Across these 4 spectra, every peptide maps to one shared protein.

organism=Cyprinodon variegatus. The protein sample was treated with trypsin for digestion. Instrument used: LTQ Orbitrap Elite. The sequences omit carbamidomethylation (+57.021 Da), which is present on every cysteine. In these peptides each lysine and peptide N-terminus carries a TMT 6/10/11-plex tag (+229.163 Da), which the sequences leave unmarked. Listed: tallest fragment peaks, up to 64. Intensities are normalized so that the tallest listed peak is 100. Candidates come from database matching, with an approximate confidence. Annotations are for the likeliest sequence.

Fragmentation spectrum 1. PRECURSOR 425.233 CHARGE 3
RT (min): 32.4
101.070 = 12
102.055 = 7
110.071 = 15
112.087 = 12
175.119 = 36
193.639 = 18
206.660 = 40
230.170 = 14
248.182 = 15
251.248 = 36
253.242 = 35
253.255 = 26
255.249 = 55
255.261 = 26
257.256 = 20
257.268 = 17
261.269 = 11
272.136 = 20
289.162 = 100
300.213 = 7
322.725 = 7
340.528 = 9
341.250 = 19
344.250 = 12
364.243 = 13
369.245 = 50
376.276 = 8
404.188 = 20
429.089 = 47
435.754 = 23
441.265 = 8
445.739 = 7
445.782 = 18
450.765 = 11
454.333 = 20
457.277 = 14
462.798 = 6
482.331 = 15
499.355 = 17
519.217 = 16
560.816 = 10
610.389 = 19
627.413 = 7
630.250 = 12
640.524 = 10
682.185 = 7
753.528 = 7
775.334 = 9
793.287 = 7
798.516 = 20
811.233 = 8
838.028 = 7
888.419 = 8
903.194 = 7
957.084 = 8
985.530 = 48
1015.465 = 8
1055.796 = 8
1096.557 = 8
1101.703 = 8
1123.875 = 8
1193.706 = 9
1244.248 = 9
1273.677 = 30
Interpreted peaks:
175.119 → y(1)+
289.162 → y(2)+
404.188 → y(3)+
519.217 → y(4)+
775.334 → y(6)+
888.419 → y(7)+
193.639 → b(1)++
499.355 → b(2)+
627.413 → b(3)+
435.754 → b(5)++
985.530 → b(6)+
272.136 → y(2)-NH3+
630.250 → y(5)-NH3+
482.331 → b(2)-NH3+
610.389 → b(3)-NH3+
1273.677 → p+
101.070 → Imm-Q
112.087 → Imm-R-NH3
230.170 → intact tag
Suggested sequence: RLQQDDNR
Match confidence: very high, 99%

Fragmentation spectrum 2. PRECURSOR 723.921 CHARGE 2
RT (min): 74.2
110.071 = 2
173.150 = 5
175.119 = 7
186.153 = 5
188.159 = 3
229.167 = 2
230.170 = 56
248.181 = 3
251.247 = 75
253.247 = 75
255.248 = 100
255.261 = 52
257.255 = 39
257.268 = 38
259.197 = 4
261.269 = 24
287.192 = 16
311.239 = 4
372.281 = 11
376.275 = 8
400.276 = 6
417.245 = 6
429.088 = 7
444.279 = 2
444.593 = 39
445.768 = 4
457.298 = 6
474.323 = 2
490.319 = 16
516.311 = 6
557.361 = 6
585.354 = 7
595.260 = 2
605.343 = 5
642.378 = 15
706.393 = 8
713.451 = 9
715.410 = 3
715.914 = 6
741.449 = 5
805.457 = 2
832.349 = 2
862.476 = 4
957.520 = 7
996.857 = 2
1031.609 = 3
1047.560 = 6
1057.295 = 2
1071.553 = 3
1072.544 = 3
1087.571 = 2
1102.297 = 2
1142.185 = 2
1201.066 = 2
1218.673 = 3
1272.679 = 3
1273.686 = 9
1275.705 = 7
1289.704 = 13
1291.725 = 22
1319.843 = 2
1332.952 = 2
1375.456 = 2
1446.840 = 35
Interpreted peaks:
376.275 → y(1)+
490.319 → y(2)+
605.343 → y(3)+
706.393 → y(4)+
805.457 → y(5)+
862.476 → y(6)+
1047.560 → y(8)+
287.192 → b(1)+
400.276 → b(2)+
457.298 → b(3)+
585.354 → b(4)+
642.378 → b(5)+
741.449 → b(6)+
957.520 → b(8)+
1071.553 → b(9)+
259.197 → a(1)+
372.281 → a(2)+
557.361 → a(4)+
713.451 → a(6)+
715.410 → p-NH3++
1446.840 → p+
230.170 → intact tag
Suggested sequence: GLGQGVTDNK
Match confidence: very high, 99%

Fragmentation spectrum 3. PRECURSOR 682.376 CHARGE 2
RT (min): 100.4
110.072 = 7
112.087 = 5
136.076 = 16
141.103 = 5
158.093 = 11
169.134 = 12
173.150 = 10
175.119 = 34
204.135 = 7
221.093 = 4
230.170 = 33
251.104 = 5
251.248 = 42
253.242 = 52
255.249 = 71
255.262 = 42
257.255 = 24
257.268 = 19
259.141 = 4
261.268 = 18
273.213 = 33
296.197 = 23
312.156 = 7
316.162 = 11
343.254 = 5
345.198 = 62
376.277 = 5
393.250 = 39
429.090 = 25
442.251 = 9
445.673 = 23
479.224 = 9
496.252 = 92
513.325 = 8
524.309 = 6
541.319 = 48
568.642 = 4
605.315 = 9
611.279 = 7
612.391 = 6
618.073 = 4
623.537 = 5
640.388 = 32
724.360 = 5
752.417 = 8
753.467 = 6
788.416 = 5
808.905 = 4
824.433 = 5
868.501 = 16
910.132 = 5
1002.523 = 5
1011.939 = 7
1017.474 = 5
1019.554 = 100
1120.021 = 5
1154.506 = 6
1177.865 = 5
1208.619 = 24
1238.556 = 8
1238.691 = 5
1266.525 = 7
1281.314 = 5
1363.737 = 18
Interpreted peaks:
175.119 → y(1)+
496.252 → y(4)+
611.279 → y(5)+
724.360 → y(6)+
1019.554 → y(9)+
345.198 → b(1)+
442.251 → b(2)+
541.319 → b(3)+
640.388 → b(4)+
753.467 → b(5)+
868.501 → b(6)+
158.093 → y(1)-NH3+
259.141 → y(2)-NH3+
316.162 → y(3)-NH3+
479.224 → y(4)-NH3+
1002.523 → y(9)-NH3+
513.325 → a(3)+
612.391 → a(4)+
1363.737 → p+
221.093 → internal YG
296.197 → internal PVV
524.309 → internal PVVID
112.087 → Imm-R-NH3
136.076 → Imm-Y
230.170 → intact tag
Suggested sequence: DPVVIDYGTR
Match confidence: very high, 99%

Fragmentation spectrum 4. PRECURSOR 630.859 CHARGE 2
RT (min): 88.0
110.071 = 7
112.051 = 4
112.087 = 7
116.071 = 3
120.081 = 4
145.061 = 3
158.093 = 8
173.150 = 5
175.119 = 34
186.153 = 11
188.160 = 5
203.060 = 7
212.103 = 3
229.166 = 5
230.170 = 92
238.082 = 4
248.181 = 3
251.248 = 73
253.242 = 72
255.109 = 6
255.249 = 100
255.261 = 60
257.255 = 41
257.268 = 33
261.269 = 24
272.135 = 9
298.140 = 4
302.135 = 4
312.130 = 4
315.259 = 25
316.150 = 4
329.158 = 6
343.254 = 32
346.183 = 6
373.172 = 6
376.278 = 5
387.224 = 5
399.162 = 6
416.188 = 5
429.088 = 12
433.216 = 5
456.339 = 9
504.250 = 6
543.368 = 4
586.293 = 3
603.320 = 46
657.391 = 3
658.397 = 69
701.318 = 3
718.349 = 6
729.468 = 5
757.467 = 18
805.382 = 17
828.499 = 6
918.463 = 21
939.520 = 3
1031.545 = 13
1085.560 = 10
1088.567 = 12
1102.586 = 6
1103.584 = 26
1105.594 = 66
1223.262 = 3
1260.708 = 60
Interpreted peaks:
175.119 → y(1)+
346.183 → y(3)+
433.216 → y(4)+
504.250 → y(5)+
603.320 → y(6)+
718.349 → y(7)+
805.382 → y(8)+
918.463 → y(9)+
343.254 → b(1)+
456.339 → b(2)+
543.368 → b(3)+
658.397 → b(4)+
757.467 → b(5)+
828.499 → b(6)+
158.093 → y(1)-NH3+
272.135 → y(2)-NH3+
329.158 → y(3)-NH3+
416.188 → y(4)-NH3+
586.293 → y(6)-NH3+
701.318 → y(7)-NH3+
315.259 → a(1)+
729.468 → a(5)+
1260.708 → p+
298.140 → internal ISD-H2O
302.135 → internal SDV
316.150 → internal ISD
373.172 → internal SDVA
112.087 → Imm-R-NH3
230.170 → intact tag
Suggested sequence: LISDVASGNR
Match confidence: very high, 99%

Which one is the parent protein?
Alpha-mannosidase (A0A3Q2G7D0).

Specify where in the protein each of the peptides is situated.
DPVVIDYGTR (565-574), LISDVASGNR (872-881), RLQQDDNR (947-954), GLGQGVTDNK (955-964).

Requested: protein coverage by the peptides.
38 of 1101 residues; coverage 3%.